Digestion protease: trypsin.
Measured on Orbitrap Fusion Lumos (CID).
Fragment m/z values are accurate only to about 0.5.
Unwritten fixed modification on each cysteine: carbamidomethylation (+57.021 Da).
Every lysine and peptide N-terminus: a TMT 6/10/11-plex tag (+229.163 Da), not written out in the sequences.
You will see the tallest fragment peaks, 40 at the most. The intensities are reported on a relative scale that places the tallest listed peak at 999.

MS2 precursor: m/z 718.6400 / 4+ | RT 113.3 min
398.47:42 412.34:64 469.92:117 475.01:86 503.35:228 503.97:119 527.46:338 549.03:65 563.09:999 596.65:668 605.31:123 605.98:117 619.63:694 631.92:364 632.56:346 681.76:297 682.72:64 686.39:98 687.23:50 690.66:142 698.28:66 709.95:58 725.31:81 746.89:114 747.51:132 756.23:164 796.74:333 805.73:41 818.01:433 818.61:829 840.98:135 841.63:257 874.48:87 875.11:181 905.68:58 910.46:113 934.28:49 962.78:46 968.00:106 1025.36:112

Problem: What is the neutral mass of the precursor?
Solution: 2870.531 Da, where the mass equals 4 times (m/z − 1.00728).

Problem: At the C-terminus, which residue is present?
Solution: K (lysine).

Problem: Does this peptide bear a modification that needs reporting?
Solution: The answer is no.

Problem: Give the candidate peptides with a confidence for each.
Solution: QEQAHDDAIWSVAWGTNKK
How sure: near certain

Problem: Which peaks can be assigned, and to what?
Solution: 475.01 is y4++, 503.35 is y5++, 596.65 is y6++, 631.92 is y7++, 681.76 is y8++, 725.31 is y9++, 818.01 is y10++, 874.48 is y11++, 968.00 is y13++, 1025.36 is y14++, 686.39 is b4+, 412.34 is b5++, 469.92 is b6++, 527.46 is b7++, 563.09 is b8++, 619.63 is b9++, 756.23 is b11++, 805.73 is b12++, 840.98 is b13++, 934.28 is b14++, 962.78 is b15++, 746.89 is b11-H2O++, 910.46 is y12++ or a6+, 687.23 is b4+ isotope

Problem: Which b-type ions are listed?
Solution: b4, b5, b6, b7, b8, b9, b11, b12, b13, b14 and b15.

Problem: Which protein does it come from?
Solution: Superkiller complex protein 8 (SKIC8, Q9GZS3), residues 11 to 29.

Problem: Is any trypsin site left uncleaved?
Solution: Yes, 1; the enzyme did not cut after K18.